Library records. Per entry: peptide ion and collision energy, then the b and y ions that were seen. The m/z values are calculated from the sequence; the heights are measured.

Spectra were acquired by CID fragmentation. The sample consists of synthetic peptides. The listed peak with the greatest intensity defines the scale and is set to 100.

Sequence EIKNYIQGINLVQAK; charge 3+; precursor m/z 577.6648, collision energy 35
186.118 1 b3^2+
218.150 13 y2
223.142 1 y4^2+
243.134 1 b2
243.140 1 b4^2+
336.706 8 y6^2+
346.208 26 y3
371.229 3 b3
381.213 7 b6^2+
393.248 6 y7^2+
421.758 11 y8^2+
445.243 61 b7^2+
445.277 61 y4
473.753 13 b8^2+
485.788 49 y9^2+
530.295 38 b9^2+
542.330 10 y10^2+
558.361 33 y5
587.317 2 b10^2+
643.859 33 b11^2+
648.335 12 b5
672.404 100 y6
680.883 6 y12^2+
693.393 20 b12^2+
757.422 29 b13^2+
761.419 12 b6
785.488 5 y7
792.941 9 b14^2+
801.472 1 y14^2+
842.509 49 y8
889.478 3 b7
946.499 7 b8
970.568 29 y9
1059.583 2 b9
1173.626 1 b10

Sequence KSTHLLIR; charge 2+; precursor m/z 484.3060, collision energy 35
175.119 67 y1
216.134 9 b2
284.166 2 b5^2+
288.203 17 y2
317.182 1 b3
326.219 2 y5^2+
340.708 5 b6^2+
376.742 10 y6^2+
397.250 8 b7^2+
401.287 16 y3
420.259 9 y7^2+
454.241 12 b4
514.371 7 y4
567.325 33 b5
651.430 4 y5
680.409 70 b6
752.478 41 y6
793.493 79 b7
839.510 100 y7

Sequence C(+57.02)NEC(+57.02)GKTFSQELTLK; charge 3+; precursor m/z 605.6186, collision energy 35
181.126 1 y3^2+
260.197 6 y2
275.081 16 b2
302.189 1 y5^2+
361.245 11 y3
366.219 4 y6^2+
375.139 3 b6^2+
404.123 19 b3
409.735 9 y7^2+
425.663 3 b7^2+
474.329 19 y4
483.269 8 y8^2+
499.197 10 b8^2+
533.793 8 y9^2+
564.154 13 b4
597.840 9 y10^2+
603.371 1 y5
621.176 5 b5
626.351 35 y11^2+
671.264 6 b11^2+
706.366 46 y12^2+
727.806 5 b12^2+
731.430 26 y6
749.271 12 b6
770.887 100 y13^2+
778.329 6 b13^2+
818.462 63 y7
827.909 17 y14^2+
834.871 7 b14^2+
850.318 5 b7
965.530 15 y8
997.387 5 b8
1066.578 9 y9
1084.419 1 b9
1194.673 1 y10
1341.520 1 b11
1555.652 1 b13

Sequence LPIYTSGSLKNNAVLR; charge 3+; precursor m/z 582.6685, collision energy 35
175.119 1 y1
194.139 1 y3^2+
211.144 8 b2
286.679 1 y5^2+
288.203 2 y2
324.228 3 b3
343.701 1 y6^2+
387.271 3 y3
407.748 3 y7^2+
458.309 2 y4
464.290 2 y8^2+
487.292 3 b4
507.806 2 y9^2+
530.805 1 b10^2+
536.317 4 y10^2+
572.352 3 y5
587.827 1 b11^2+
588.339 1 b5
630.357 20 y12^2+
644.848 1 b12^2+
675.371 1 b6
680.367 1 b13^2+
686.394 13 y6
711.889 100 y13^2+
732.393 1 b7
768.431 56 y14^2+
786.443 1 b15^2+
814.489 2 y7
816.957 48 y15^2+
819.425 2 b8
927.573 1 y8
932.509 2 b9
1014.605 1 y9
1060.604 1 b10
1071.627 1 y10
1158.659 1 y11
1174.647 1 b11
1259.707 1 y12

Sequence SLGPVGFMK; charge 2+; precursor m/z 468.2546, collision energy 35
147.113 1 y1
201.123 34 b2
241.625 1 y4^2+
258.145 7 b3
278.153 2 y2
291.159 1 y5^2+
339.686 6 y6^2+
355.198 1 b4
368.197 27 y7^2+
425.222 5 y3
454.266 3 b5
482.243 7 y4
511.287 1 b6
581.312 2 y5
658.356 2 b7
678.364 15 y6
735.386 100 y7
789.396 4 b8
848.470 1 y8

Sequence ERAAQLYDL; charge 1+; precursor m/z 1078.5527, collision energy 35
357.188 1 b3
410.192 1 y3
428.225 1 b4
523.276 1 y4
556.284 1 b5
651.335 1 y5
669.368 2 b6
722.372 1 y6
793.409 1 y7
832.431 4 b7
947.458 100 b8
949.510 21 y8

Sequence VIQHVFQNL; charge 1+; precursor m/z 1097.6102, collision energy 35
341.218 1 b3
374.203 1 y3
478.277 25 b4
521.272 3 y4
577.346 100 b5
620.340 1 y5
724.414 52 b6
757.399 33 y6
852.473 76 b7
885.458 8 y7
966.516 73 b8
998.542 2 y8

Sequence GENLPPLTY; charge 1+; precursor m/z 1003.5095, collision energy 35
283.129 1 y2
301.114 1 b3
396.213 1 y3
414.198 1 b4
493.266 2 y4
511.251 2 b5
590.318 100 y5
608.304 1 b6
703.403 7 y6
721.388 18 b7
817.445 2 y7
822.436 53 b8
946.488 1 y8

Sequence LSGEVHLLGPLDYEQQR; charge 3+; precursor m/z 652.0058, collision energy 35
201.123 3 b2
216.122 1 y3^2+
258.145 1 b3
280.643 1 y4^2+
303.178 3 y2
312.161 1 b6^2+
362.175 6 y5^2+
368.703 1 b7^2+
387.187 2 b4
419.688 3 y6^2+
425.245 3 b8^2+
431.236 15 y3
453.756 2 b9^2+
486.256 1 b5
502.282 10 b10^2+
524.757 35 y8^2+
553.267 54 y9^2+
558.824 20 b11^2+
560.279 27 y4
609.809 7 y10^2+
616.338 33 b12^2+
623.315 3 b6
666.351 3 y11^2+
697.869 15 b13^2+
723.342 28 y5
734.881 5 y12^2+
736.399 8 b7
762.391 17 b14^2+
784.415 11 y13^2+
826.420 8 b15^2+
838.369 39 y6
849.483 34 b8
877.447 100 y15^2+
890.449 10 b16^2+
906.504 19 b9
920.963 47 y16^2+
951.453 6 y7
1003.557 3 b10
1048.506 4 y8
1105.527 8 y9
1116.641 3 b11
1218.611 1 y10
1231.668 5 b12
1394.731 1 b13

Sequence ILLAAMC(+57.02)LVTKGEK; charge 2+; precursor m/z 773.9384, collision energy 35
227.175 9 b2
276.155 5 y2
333.177 30 y3
340.259 12 b3
411.297 13 b4
461.272 15 y4
482.334 12 b5
533.275 17 y9^2+
562.320 43 y5
568.794 13 y10^2+
604.312 54 y11^2+
613.374 18 b6
636.364 11 b12^2+
660.854 100 y12^2+
661.388 99 y6
717.396 54 y13^2+
886.489 11 b8
934.503 82 y8
985.557 17 b9
1065.543 84 y9
1086.605 13 b10
1136.580 89 y10
1207.617 66 y11
1214.700 4 b11
1271.721 7 b12
1320.701 41 y12
1400.764 28 b13
1433.786 1 y13

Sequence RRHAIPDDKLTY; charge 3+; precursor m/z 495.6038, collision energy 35
157.108 1 b2^2+
182.081 21 y1
225.638 3 b3^2+
261.156 4 b4^2+
283.129 34 y2
313.210 15 b2
317.698 11 b5^2+
320.171 1 y5^2+
366.225 3 b6^2+
396.213 70 y3
423.738 54 b7^2+
426.211 86 y7^2+
450.268 2 b3
481.252 100 b8^2+
518.271 1 y9^2+
521.306 1 b4
524.308 4 y4
545.299 51 b9^2+
586.801 23 y10^2+
601.841 39 b10^2+
634.390 5 b5
639.335 8 y5
652.365 10 b11^2+
731.442 1 b6
754.362 2 y6
846.469 1 b7
851.415 6 y7
961.496 2 b8
964.499 1 y8
1035.536 1 y9
1172.595 1 y10

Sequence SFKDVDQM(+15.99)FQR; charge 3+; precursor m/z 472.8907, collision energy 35
175.119 16 y1
225.627 4 y3^2+
235.108 19 b2
289.153 1 b5^2+
299.144 16 y4^2+
303.178 20 y2
346.666 13 b6^2+
363.174 30 y5^2+
363.203 30 b3
410.695 28 b7^2+
420.687 19 y6^2+
450.246 57 y3
478.230 2 b4
484.213 21 b8^2+
527.735 5 y8^2+
557.747 8 b9^2+
577.298 9 b5
591.782 100 y9^2+
597.281 26 y4
621.777 8 b10^2+
665.316 5 y10^2+
692.325 22 b6
725.340 2 y5
820.384 7 b7
840.367 1 y6
967.419 3 b8
1114.487 1 b9

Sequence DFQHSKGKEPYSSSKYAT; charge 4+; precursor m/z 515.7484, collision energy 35
191.103 2 y2
248.454 1 b6^3+
263.103 14 b2
267.461 2 b7^3+
285.150 2 y5^2+
310.159 1 b8^3+
328.666 7 y6^2+
353.174 2 b9^3+
354.166 9 y3
372.177 7 b6^2+
372.182 7 y7^2+
385.524 4 b10^3+
391.161 5 b3
439.879 46 b11^3+
439.882 46 y12^3+
453.714 30 y8^2+
468.890 26 b12^3+
482.581 87 y13^3+
497.900 50 b13^3+
502.240 75 y9^2+
526.911 3 b14^3+
528.220 13 b4
529.257 14 b9^2+
557.278 27 y15^3+
569.293 42 y5
569.609 42 b15^3+
577.783 7 b10^2+
599.964 100 y16^3+
615.252 17 b5
623.964 29 b16^3+
647.643 69 b17^3+
656.325 37 y6
659.315 49 b11^2+
659.320 49 y12^2+
702.831 18 b12^2+
723.367 5 y13^2+
743.347 34 b6
743.357 34 y7
746.347 6 b13^2+
766.883 5 y14^2+
789.863 3 b14^2+
800.369 1 b7
853.910 8 b15^2+
899.442 1 y16^2+
906.420 3 y8
928.464 2 b8
935.442 1 b16^2+
970.961 1 b17^2+
1003.473 1 y9
1057.506 1 b9
1132.516 1 y10
1260.611 1 y11